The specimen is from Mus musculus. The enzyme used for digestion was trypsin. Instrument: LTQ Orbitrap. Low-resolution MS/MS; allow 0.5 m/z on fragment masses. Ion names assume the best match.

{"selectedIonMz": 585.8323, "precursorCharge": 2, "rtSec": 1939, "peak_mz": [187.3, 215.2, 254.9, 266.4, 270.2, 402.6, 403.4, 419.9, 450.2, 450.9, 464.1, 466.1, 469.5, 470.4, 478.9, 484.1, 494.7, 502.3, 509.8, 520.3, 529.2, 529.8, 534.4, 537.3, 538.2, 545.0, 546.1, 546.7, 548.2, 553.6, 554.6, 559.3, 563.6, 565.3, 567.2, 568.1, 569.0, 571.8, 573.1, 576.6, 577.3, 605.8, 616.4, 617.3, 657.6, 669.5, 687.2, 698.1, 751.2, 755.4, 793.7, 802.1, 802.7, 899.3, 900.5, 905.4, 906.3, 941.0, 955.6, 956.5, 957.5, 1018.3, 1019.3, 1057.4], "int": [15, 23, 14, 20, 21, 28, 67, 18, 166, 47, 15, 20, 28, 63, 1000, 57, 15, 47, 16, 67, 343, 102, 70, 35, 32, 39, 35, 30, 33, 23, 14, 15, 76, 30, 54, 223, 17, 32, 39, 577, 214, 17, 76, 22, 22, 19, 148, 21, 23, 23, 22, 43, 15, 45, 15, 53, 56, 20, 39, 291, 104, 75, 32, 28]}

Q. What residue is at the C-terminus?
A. It is lysine (K).

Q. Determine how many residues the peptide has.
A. It contains 11 residues.

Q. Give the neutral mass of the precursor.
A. 1169.650 Da, calculated as (m/z − 1.00728) × 2.

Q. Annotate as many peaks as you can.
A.
502.3 → y4
687.2 → y6
899.3 → y8
450.2 → y8++
956.5 → y9
478.9 → y9++
1057.4 → y10
529.2 → y10++
484.1 → b5
905.4 → b9
1018.3 → b10
537.3 → b6-H2O
751.2 → b8-NH3
576.6 → prec-H2O++
900.5 → y8 isotope
957.5 → y9 isotope
1019.3 → b10 isotope

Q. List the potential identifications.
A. ITGPDANVHLK(+6)
Match confidence: confident
Other candidates: n/a